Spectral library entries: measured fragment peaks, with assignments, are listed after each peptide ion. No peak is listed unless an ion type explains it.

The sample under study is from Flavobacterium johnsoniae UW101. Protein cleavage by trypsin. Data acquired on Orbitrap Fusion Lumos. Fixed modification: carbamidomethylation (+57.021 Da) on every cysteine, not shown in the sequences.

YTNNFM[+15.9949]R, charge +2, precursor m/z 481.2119
120.0801 3 imm F
136.0748 100 imm Y
158.0919 2 y1-NH3
175.1181 11 y1
216.0968 4 int TN
229.0925 3 int NN
237.1224 33 a2
247.1069 3 b2-H2O
258.1556 3 y2-CH4SO
265.1175 7 b2
322.1526 7 y2
405.2217 6 y3-CH4SO
469.2213 5 y3
519.2657 12 y4-CH4SO
566.2396 2 y4-NH3
583.2633 11 y4
633.3081 62 y5-CH4SO
680.2812 4 y5-NH3
697.3058 24 y5
734.3546 37 y6-CH4SO
780.3408 4 y6-H2O
781.3217 4 y6-NH3
798.3527 18 y6
Estimated probability: 0.99

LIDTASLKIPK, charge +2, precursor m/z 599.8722
129.1015 39 y1-H2O
147.1121 14 y1
199.1799 100 a2
226.1545 7 y2-H2O
227.1747 24 b2
242.1859 7 int LK
244.1648 40 y2
342.2012 7 b3
429.2757 7 y8++
442.3011 12 int SLKI
486.7895 10 y9++
543.3336 10 y10++
685.4610 8 y6
756.4959 13 y7
842.4988 11 b8
857.5418 13 y8
955.5762 20 b9
972.5695 67 y9
Estimated probability: 0.99

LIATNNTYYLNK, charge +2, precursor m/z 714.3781
129.1016 11 y1-H2O
130.0858 2 y1-NH3
136.0750 6 imm Y
145.0968 3 int AT-CO
147.1123 5 y1
155.0808 2 int AT-H2O
173.0918 4 int AT
199.1800 100 a2
216.0971 3 int TN
227.1750 43 b2
229.0933 3 int NN
244.1286 5 y2-NH3
261.1555 19 y2
298.2121 9 b3
374.2399 14 y3
391.1976 3 int YLN
401.1789 2 int ATNN
537.3030 18 y4
542.2253 3 int NTYY
592.2861 3 y10-H2O++
700.3671 14 y5
801.4176 9 y6
915.4539 12 y7
1012.4738 5 y8-NH3
1029.4993 16 y8
1130.5491 16 y9
1183.5740 7 y10-H2O
1184.5660 10 y10-NH3
1201.5846 44 y10
Estimated probability: 0.99